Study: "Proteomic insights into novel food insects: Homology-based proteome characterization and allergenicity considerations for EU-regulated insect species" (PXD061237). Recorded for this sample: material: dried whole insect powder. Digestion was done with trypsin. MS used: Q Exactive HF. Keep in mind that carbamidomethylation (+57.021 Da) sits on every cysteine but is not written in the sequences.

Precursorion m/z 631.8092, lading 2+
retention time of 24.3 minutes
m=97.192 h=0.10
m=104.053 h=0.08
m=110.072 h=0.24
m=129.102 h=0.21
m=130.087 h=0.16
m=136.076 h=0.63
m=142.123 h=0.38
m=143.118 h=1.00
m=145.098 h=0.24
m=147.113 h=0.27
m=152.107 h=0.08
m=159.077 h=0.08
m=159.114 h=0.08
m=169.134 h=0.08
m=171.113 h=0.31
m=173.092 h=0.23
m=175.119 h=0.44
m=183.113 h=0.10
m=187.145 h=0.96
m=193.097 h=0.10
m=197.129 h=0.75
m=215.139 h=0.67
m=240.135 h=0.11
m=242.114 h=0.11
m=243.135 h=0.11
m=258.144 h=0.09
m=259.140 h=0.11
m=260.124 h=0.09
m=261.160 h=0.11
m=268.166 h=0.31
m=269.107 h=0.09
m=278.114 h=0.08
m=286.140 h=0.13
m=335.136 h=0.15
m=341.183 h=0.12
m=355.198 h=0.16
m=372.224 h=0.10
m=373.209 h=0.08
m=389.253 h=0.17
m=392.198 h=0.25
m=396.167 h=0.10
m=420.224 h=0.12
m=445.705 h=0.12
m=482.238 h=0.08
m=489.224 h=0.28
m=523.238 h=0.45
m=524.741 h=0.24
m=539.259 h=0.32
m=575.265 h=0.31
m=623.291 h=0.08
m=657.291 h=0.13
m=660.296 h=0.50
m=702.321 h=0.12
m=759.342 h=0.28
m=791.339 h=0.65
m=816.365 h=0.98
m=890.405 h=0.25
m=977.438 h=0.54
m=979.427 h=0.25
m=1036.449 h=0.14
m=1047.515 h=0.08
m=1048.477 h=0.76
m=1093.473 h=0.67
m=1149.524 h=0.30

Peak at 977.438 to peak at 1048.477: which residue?
Peak-to-peak difference 71.039; matches alanine (A), residue mass 71.037.

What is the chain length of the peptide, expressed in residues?
Residue count: 12.

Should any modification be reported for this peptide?
No, there is none to report.

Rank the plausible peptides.
ITASVMHMGGMK
Confidence: almost certain

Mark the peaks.
  147.113 y1+
  392.198 y4+
  523.238 y5+
  660.296 y6+
  791.339 y7+
  890.405 y8+
  445.705 y8++
  977.438 y9+
  489.224 y9++
  1048.477 y10+
  524.741 y10++
  1149.524 y11+
  575.265 y11++
  215.139 b2+
  373.209 b4+
  129.102 y1-H2O+
  130.087 y1-NH3+
  197.129 b2-H2O+
  268.166 b3-H2O+
  355.198 b4-H2O+
  187.145 a2+
  623.291 precursor-NH3++
  145.098 TA-CO internal
  159.077 AS internal
  173.092 TA internal
  240.135 ASV-H2O internal
  242.114 TAS-H2O internal
  258.144 ASV internal
  260.124 TAS internal
  269.107 MH internal
  104.053 Imm-M
  110.072 Imm-H

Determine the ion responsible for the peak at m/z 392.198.
Ion: y4+. m/z: 392.198. Corresponds to the last 4 residues (GGMK), charge 1+.

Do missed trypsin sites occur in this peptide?
No site was missed.